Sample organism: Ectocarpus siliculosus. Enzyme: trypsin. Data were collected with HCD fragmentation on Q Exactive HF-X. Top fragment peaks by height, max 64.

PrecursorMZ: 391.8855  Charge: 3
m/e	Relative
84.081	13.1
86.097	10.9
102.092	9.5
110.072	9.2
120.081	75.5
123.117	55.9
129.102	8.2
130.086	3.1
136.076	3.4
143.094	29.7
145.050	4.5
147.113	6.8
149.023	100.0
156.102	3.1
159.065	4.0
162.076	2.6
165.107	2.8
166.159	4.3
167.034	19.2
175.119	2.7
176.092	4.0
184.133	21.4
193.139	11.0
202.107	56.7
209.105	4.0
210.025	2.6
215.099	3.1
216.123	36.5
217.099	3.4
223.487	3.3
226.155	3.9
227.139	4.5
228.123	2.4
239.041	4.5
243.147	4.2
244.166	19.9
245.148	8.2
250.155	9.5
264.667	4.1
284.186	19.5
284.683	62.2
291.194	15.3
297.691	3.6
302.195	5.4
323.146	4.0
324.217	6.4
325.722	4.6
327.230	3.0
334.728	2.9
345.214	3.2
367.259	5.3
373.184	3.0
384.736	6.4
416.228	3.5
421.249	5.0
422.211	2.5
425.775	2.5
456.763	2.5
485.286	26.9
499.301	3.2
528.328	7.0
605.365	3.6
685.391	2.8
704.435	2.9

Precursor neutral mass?
It comes to 1172.635 Da, via (m/z − 1.00728) × 3.

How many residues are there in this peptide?
Length: 10 residues.

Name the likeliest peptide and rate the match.
* FNAHVFITPK: firm, 99%

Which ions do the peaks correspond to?
immonium F = 120.08; y2 = 244.17; immonium K-NH3 = 84.08; immonium L/I = 86.10; immonium H = 110.07; y1-H2O = 129.10; y1 = 147.11; y7^2 = 421.25; y2-NH3 = 227.14; y2-H2O = 226.16; y5 = 605.37; y3 = 345.21; y1-NH3 = 130.09; y6 = 704.44